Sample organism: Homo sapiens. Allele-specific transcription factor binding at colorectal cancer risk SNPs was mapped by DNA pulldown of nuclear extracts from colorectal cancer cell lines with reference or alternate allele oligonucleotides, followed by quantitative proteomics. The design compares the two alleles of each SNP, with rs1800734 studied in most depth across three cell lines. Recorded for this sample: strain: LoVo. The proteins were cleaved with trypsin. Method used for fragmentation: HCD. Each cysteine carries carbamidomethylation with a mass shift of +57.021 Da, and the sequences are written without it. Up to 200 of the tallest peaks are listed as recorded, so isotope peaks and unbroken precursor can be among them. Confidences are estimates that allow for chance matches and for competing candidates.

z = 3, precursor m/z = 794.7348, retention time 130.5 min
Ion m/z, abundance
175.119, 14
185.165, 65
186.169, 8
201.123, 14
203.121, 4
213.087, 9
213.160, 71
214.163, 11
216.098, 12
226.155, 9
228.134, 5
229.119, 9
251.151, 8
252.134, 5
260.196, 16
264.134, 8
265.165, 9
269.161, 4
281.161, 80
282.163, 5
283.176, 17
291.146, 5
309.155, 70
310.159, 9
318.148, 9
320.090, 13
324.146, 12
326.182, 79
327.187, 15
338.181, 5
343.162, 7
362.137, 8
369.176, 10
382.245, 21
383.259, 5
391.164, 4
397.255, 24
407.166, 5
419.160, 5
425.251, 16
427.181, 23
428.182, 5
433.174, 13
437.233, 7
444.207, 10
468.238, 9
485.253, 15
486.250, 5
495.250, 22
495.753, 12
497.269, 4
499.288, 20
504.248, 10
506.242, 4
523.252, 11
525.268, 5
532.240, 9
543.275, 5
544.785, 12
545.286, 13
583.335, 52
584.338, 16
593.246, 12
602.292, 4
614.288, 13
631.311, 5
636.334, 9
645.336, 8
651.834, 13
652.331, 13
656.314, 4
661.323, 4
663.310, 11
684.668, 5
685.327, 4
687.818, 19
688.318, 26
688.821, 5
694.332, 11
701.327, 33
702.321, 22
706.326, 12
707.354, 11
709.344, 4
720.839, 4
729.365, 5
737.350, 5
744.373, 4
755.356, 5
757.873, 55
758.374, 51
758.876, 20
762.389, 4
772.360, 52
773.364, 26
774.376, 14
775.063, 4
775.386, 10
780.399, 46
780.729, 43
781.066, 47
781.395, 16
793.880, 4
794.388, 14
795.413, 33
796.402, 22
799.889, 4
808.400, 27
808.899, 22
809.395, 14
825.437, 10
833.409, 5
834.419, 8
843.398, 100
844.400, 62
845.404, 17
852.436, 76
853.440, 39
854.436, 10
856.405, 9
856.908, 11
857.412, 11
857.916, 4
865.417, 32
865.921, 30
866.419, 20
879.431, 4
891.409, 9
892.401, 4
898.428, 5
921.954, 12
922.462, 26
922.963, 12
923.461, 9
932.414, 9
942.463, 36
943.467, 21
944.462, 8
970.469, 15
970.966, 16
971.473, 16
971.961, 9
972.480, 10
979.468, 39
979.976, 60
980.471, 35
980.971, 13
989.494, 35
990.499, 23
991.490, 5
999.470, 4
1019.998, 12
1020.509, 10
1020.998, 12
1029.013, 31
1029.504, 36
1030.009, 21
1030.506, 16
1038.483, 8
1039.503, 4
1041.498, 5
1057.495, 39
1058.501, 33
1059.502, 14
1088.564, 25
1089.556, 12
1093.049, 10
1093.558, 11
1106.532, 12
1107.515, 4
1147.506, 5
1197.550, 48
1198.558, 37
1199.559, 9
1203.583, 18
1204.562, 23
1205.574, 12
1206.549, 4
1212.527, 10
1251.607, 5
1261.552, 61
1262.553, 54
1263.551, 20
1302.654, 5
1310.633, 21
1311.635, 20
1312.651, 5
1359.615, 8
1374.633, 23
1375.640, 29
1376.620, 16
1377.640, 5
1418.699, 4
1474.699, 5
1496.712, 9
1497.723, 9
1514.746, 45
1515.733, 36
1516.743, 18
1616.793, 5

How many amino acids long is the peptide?
Its length is 21 residues.

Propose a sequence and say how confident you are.
(carb)-GPKVDINTPDVDVHGPDWHLK
Match probability: 99%

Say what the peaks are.
y2 = 260.196, b3-NH3 = 309.155, b3-NH3 isotope = 310.159, b3 = 326.182, b3 isotope = 327.187, internal DIN = 343.162, y3 = 397.255, internal HGPD = 407.166, b4 = 425.251, internal PDVD = 427.181, internal PDVD isotope = 428.182, internal WHL = 437.233, internal DINT = 444.207, y8-H2O^2 = 486.250, y8^2 = 495.250, y8^2 isotope = 495.753, b5-NH3 = 523.252, y9^2 = 544.785, y9^2 isotope = 545.286, y4 = 583.335, y4 isotope = 584.338, y10^2 = 602.292, b6-NH3 = 636.334, y11^2 = 651.834, y11^2 isotope = 652.331, internal PDVDVH = 663.310, y12^2 = 709.344, y13^2 = 757.873, y13^2 isotope = 758.374, y13^2 2nd isotope = 758.876, y14-NH3^2 = 799.889, y14^2 = 808.400, y14^2 isotope = 808.899, y14^2 2nd isotope = 809.395, y7-H2O = 834.419, y7 = 852.436, y7 isotope = 853.440, y7 2nd isotope = 854.436, y15-H2O^2 = 856.405, y15-NH3^2 = 856.908, y15-NH3^2 isotope = 857.412, y15-NH3^2 2nd isotope = 857.916, y15^2 = 865.417, y15^2 isotope = 865.921, y15^2 2nd isotope = 866.419, y16^2 = 921.954, y17-H2O^2 = 970.469, y17-H2O^2 isotope = 970.966, y17-H2O^2 2nd isotope = 971.473, y17^2 = 979.468, y17^2 isotope = 979.976, y17^2 2nd isotope = 980.471, y17^2 3rd isotope = 980.971, y8 = 989.494, y8 isotope = 990.499, y18-H2O^2 = 1019.998, y18^2 = 1029.013, y9 = 1088.564, y19^2 = 1093.049, y19^2 isotope = 1093.558, y10 = 1203.583, y11 = 1302.654, y13-H2O = 1496.712, y13-H2O isotope = 1497.723, y13 = 1514.746

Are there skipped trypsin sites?
The sequence shows 1: after K3.

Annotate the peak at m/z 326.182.
m/z 326.182: b3, the first 3 residues (GPK), charge 1+.